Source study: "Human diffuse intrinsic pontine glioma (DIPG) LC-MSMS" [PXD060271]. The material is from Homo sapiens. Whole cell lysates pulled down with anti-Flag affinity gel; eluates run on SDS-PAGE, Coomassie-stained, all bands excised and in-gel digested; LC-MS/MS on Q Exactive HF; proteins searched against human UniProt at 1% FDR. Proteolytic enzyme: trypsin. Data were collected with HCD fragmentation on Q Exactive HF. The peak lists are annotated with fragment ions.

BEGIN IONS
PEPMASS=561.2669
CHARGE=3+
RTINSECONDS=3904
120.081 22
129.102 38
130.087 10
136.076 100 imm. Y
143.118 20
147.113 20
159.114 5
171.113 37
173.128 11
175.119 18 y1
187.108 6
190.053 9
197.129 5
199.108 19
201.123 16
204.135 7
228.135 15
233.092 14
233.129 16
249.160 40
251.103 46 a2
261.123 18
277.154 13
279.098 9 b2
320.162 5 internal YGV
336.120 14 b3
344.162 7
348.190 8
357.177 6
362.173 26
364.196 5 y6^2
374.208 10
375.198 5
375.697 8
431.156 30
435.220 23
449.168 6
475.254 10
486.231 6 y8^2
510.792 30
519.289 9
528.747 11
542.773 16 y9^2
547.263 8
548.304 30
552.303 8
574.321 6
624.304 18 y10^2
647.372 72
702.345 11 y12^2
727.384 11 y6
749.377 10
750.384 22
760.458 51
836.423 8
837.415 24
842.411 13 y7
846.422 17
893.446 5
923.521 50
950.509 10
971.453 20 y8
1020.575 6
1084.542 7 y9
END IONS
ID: DYGVYLEDSGH(cam)TLR
Posterior probability: 70%
Precursor neutral mass: 1680.779 Da